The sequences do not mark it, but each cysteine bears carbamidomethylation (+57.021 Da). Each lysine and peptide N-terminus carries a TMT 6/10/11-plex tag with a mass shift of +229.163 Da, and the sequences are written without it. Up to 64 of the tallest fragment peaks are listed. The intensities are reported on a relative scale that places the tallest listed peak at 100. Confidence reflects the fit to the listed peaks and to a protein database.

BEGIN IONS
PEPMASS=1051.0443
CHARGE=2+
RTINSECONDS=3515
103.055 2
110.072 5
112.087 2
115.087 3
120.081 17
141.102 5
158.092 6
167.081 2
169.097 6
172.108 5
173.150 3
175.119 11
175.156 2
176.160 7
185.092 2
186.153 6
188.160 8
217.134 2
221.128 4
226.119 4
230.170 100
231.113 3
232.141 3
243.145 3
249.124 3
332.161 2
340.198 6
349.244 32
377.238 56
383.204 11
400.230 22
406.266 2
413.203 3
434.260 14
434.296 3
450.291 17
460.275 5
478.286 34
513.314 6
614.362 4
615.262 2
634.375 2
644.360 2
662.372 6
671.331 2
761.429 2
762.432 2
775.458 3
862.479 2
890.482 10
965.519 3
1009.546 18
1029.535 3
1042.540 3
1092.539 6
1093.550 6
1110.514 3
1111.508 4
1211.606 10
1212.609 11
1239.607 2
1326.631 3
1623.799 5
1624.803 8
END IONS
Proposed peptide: FTPSLDSDFTFTLPAGR
How sure: 99%
Formula: C94[13C]4H146N21[15N]O29
Theoretical neutral mass: 2100.0731 Da
Backbone bonds with an ion: 13 of 16
Taxon: Mus musculus
Residues whose order the peaks leave open: P3-S4, S7-D8, P14-A15
Peak annotations: Imm-R-NH3 at 112.087; Imm-F at 120.081; int PA-CO at 141.102; y_1-NH3 at 158.092; int PS-H2O at 167.081; int PA at 169.097; y_1 at 175.119; int PS at 185.092; int FT-CO at 221.128; int PAG at 226.119; intact tag at 230.170; int FT-H2O at 231.113; y_2 at 232.141; int FT at 249.124; a_1 at 349.244; b_1 at 377.238; y_4-NH3 at 383.204; y_4 at 400.230; int PSLD at 413.203; a_2 at 450.291; b_2-H2O at 460.275; b_2 at 478.286; y_5 at 513.314; y_6 at 614.362; int PSLDSD at 615.262; a_4 at 634.375; b_4-H2O at 644.360; b_4 at 662.372; y_7 at 761.429; b_5 at 775.458; y_8 at 862.479; b_6 at 890.482; y_9 at 1009.546; p-NH3²⁺ at 1042.540; b_8 at 1092.539; b_8 isotope at 1093.550; y_11 at 1211.606; y_11 isotope at 1212.609; b_9 at 1239.607; y_12 at 1326.631; y_15 at 1623.799; y_15 isotope at 1624.803

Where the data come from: Sample species: Mus musculus. Conditions of this sample: strain: C57BL/6 background; material: tibialis anterior muscle; health: mixed: healthy and Duchenne muscular dystrophy models; time: 80 weeks of age; multiplexed genotypes: wild type, mdx, mdx52 (3 mice each); fraction: IEF fraction 26. Digest: trypsin. For these measurements the instrument was Q Exactive and fragmentation was done by HCD.